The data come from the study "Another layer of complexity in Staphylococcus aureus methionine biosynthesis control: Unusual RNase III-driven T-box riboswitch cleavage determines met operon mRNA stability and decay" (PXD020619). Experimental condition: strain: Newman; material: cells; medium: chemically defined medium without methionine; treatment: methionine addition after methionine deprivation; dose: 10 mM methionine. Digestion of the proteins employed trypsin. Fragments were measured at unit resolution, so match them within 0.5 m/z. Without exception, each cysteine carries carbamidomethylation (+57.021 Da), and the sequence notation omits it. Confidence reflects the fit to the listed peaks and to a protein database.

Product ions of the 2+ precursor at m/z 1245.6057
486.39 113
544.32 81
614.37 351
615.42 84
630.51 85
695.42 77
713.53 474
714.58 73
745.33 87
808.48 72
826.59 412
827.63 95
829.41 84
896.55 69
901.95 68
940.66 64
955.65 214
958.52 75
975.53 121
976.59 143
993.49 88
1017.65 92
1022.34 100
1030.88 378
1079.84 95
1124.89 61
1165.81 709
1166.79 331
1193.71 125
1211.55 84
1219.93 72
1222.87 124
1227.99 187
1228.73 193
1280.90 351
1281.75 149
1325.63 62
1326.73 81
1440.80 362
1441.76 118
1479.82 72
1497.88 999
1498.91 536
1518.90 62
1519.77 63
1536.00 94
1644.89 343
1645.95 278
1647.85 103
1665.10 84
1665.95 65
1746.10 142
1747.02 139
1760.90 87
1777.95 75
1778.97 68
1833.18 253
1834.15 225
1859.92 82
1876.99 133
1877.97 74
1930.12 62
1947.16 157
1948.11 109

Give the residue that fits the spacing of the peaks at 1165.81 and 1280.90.
Difference 115.09, in line with aspartate (D) (residue mass 115.03).

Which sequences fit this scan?
1) DSEVLNSTFGCDPLEIVQTISR(+10) (prob. 0.99)

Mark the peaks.
486.39 (y4+) | 544.32 (b5+) | 614.37 (y5+) | 615.42 (y5+ iso1) | 630.51 (a6+) | 695.42 (y6-H2O+) | 713.53 (y6+) | 714.58 (y6+ iso1) | 745.33 (b7+) | 808.48 (y7-H2O+) | 826.59 (y7+) | 827.63 (y7+ iso1) | 829.41 (b8-NH3+) | 955.65 (y8+) | 975.53 (b9-H2O+) | 976.59 (b9-NH3+) | 993.49 (b9+) | 1030.88 (y18++) | 1165.81 (y10+) | 1166.79 (y10+ iso1) | 1280.90 (y11+) | 1281.75 (y11+ iso1) | 1325.63 (b12+) | 1440.80 (y12+) | 1441.76 (y12+ iso1) | 1479.82 (y13-H2O+) | 1497.88 (y13+) | 1498.91 (y13+ iso1) | 1518.90 (b14-NH3+) | 1519.77 (b14-NH3+ iso1) | 1644.89 (y14+) | 1645.95 (y14+ iso1) | 1647.85 (b15-NH3+) | 1746.10 (y15+) | 1747.02 (y15+ iso1) | 1760.90 (b16-NH3+) | 1777.95 (b16+) | 1778.97 (b16+ iso1) | 1833.18 (y16+) | 1834.15 (y16+ iso1) | 1859.92 (b17-NH3+) | 1876.99 (b17+) | 1877.97 (b17+ iso1) | 1930.12 (y17-NH3+) | 1947.16 (y17+) | 1948.11 (y17+ iso1)

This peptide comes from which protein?
Uncharacterized protein (NWMN_1739, A0A0H3KDJ8), residues 63 to 84.